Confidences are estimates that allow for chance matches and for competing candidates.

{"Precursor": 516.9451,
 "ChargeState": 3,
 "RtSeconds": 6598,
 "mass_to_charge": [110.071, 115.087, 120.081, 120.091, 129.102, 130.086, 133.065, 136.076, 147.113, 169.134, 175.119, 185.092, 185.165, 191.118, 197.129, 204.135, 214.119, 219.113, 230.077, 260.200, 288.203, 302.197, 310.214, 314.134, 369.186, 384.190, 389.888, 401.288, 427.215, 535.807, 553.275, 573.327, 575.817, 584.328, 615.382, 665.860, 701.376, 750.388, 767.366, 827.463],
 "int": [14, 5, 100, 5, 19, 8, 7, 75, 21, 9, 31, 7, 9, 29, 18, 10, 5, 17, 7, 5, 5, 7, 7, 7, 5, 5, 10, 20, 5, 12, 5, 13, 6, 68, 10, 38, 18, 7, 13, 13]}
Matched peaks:
y1: 175.119
y2: 288.203
y3: 401.288
y5: 615.382
y7: 827.463
y9²⁺: 535.807
y10²⁺: 584.328
y10³⁺: 389.888
y11²⁺: 665.860
y12²⁺: 701.376
b2: 219.113
y10-NH3²⁺: 575.817
a2: 191.118
int PS: 185.092
int RPD: 369.186
int PSRPD: 553.275
imm F: 120.081
imm Y: 136.076
Peptide candidates:
1) FAYPSRPDVDILR - almost certain
Modifications: none | Formula: C71H109N19O20 | Precursor error: +2.5 ppm | Backbone bonds with an ion: 9 of 12 | Residues whose order the peaks leave open: S5-R6, P7-D8, V9-D10

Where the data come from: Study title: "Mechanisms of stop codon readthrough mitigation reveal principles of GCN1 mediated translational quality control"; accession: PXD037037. The study's record names Caenorhabditis elegans and Homo sapiens. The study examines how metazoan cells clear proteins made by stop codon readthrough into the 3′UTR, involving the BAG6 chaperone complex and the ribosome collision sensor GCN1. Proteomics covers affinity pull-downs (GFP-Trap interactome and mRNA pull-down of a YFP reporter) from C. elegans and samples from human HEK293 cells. Protease for the digest: trypsin. Recorded with HCD fragmentation (instrument: Q Exactive HF).